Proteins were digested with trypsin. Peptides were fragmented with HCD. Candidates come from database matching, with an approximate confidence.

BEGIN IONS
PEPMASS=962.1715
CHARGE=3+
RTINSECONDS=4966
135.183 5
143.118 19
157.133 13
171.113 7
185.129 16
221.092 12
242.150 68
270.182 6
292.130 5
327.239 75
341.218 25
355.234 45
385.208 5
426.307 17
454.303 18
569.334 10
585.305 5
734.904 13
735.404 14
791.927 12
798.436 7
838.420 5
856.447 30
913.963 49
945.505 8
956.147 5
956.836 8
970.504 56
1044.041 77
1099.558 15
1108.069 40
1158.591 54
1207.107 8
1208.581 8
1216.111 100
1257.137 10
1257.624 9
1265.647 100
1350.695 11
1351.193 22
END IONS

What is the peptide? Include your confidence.
LAGIVDTQFIDENPELFQLRPAQNR [99%]

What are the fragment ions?
y5 585.305
y12²⁺ 734.904
y13²⁺ 791.927
y14²⁺ 856.447
y15²⁺ 913.963
y16²⁺ 970.504
y17²⁺ 1044.041
y18²⁺ 1108.069
y19²⁺ 1158.591
y20²⁺ 1216.111
y21²⁺ 1265.647
y23²⁺ 1350.695
b2 185.129
b3 242.150
b4 355.234
b5 454.303
b6 569.334
b8 798.436
b9 945.505
y18-NH3²⁺ 1099.558
y20-H2O²⁺ 1207.107
y21-NH3²⁺ 1257.137
a2 157.133
a4 327.239
a5 426.307
int. GI-CO 143.118
int. GI 171.113
int. GIV 270.182
int. AGIV 341.218
int. GIVD 385.208
y12²⁺+i 735.404
y23²⁺+i 1351.193

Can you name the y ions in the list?
y5, y12, y13, y14, y15, y16, y17, y18, y19, y20, y21 and y23.

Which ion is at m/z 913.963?
Peak m/z 913.963 -> y15²⁺: the last 15 residues (DENPELFQLRPAQNR), charge 2+.

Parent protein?
Pyruvate carboxylase, mitochondrial (Pc, P52873), residues 472 to 496.

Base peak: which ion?
m/z 1216.111 is due to y20²⁺, that is, the last 20 residues (DTQFIDENPELFQLRPAQNR), charge 2+.